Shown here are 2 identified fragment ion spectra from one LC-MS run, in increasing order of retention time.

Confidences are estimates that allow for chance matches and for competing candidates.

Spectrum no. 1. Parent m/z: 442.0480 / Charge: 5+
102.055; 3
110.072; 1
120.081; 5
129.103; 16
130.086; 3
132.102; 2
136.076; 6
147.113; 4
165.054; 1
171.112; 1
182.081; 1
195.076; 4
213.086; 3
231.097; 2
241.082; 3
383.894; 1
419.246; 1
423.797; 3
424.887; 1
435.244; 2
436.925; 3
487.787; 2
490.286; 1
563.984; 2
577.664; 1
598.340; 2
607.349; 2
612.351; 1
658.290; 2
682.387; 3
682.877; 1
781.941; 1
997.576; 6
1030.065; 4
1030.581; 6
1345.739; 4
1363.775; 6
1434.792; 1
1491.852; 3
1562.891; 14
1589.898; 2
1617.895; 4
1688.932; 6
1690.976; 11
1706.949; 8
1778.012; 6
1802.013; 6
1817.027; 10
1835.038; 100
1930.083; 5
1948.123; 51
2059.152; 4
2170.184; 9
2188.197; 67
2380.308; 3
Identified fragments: y1 147.113 | y12 2+ 682.387 | y13 1491.852 | y14 1562.891 | y15 1690.976 | y16 1778.012 | y17 1835.038 | y17 3+ 612.351 | y18 1948.123 | y1-H2O 129.103 | y1-NH3 130.086 | y12-H2O 1345.739 | y17-H2O 1817.027 | y19-H2O 2059.152 | y19-NH3 2+ 1030.581 | b2-H2O 241.082 | a1 102.055 | a2 231.097 | internal LG 171.112 | F immonium 120.081
Candidate peptides:
#1 EELGSKAKFAGRSFRNPLAK 0.90
Molecular formula: C98H160N30O28
Monoisotopic mass: 2205.2018 Da
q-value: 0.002
Measured neutral mass: 2205.204 Da

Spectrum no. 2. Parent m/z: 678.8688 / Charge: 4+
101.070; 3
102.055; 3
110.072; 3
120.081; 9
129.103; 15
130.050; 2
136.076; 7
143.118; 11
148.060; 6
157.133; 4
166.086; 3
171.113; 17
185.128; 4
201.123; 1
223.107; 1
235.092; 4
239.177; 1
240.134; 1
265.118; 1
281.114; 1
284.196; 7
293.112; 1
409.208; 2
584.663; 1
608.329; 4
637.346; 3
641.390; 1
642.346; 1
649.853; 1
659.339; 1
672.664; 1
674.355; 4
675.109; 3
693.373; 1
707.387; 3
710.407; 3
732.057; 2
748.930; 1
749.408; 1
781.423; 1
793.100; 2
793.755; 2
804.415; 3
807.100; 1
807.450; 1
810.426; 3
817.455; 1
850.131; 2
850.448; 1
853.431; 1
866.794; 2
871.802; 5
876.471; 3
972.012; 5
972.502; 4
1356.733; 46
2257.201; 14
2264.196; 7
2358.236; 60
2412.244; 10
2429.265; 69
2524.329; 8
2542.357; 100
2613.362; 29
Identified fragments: y1 166.086 | y2 281.114 | y3 409.208 | y16 2+ 972.012 | y19 2257.201 | y20 2358.236 | y21 2429.265 | y21 3+ 810.426 | y22 2542.357 | y23 3+ 871.802 | b2 171.113 | b3 284.196 | b7 642.346 | y21-NH3 2412.244 | y22-H2O 2524.329 | a2 143.118 | prec 2+ 1356.733 | internal AL-CO 157.133 | internal AL 185.128 | E immonium 102.055 | H immonium 110.072 | F immonium 120.081 | Y immonium 136.076
Candidate peptides:
#1 VALATGEKGFGYKNSKFHRVIKDF 0.90
Molecular formula: C126H194N34O33
Monoisotopic mass: 2711.4548 Da
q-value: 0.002
Measured neutral mass: 2711.446 Da

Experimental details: This one is from Mus musculus. Digestion enzyme: none used. The mass spectrometer used for acquisition was Q Exactive.